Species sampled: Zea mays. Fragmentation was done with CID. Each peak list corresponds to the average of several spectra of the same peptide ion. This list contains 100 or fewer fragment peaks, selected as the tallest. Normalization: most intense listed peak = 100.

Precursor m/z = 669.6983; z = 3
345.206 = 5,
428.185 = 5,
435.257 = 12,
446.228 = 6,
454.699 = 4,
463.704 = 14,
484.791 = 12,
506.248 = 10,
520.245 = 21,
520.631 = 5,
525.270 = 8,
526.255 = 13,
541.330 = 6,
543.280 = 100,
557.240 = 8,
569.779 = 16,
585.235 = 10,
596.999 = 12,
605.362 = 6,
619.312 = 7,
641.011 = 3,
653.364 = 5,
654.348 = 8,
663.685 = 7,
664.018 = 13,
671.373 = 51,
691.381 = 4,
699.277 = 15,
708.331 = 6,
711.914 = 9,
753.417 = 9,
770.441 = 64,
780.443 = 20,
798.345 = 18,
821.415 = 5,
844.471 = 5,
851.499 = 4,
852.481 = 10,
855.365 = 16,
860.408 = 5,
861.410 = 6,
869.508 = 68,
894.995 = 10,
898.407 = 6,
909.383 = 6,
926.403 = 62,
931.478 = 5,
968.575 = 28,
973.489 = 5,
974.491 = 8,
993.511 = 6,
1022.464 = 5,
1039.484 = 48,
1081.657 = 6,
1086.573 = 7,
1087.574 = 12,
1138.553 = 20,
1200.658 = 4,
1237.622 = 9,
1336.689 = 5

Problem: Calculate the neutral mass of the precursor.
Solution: 2006.073 Da. Working: subtract the proton mass 1.00728 from the m/z, then multiply by 3.

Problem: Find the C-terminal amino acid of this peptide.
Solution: Lysine, written K.

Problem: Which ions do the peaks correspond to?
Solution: 446.228 y4; 543.280 y5; 671.373 y6; 770.441 y7; 869.508 y8; 435.257 y8++; 968.575 y9; 484.791 y9++; 1081.657 y10; 541.330 y10++; 605.362 y12++; 711.914 y14++; 780.443 y15++; 844.471 y16++; 894.995 y17++; 596.999 y17+++; 585.235 b5; 699.277 b6; 798.345 b7; 855.365 b8; 428.185 b8++; 926.403 b9; 463.704 b9++; 1039.484 b10; 520.245 b10++; 1138.553 b11; 569.779 b11++; 1237.622 b12; 619.312 b12++; 1336.689 b13; 526.255 y5-NH3; 654.348 y6-NH3; 753.417 y7-NH3; 852.481 y8-NH3; 909.383 b9-NH3; 454.699 b9-H2O++; 1022.464 b10-NH3; 557.240 a5; 898.407 a9; 663.685 precursor-H2O+++; 664.018 precursor-NH3+++

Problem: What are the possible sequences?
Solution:
1. SMTQHNVGALVVVKPGQNK | 0.99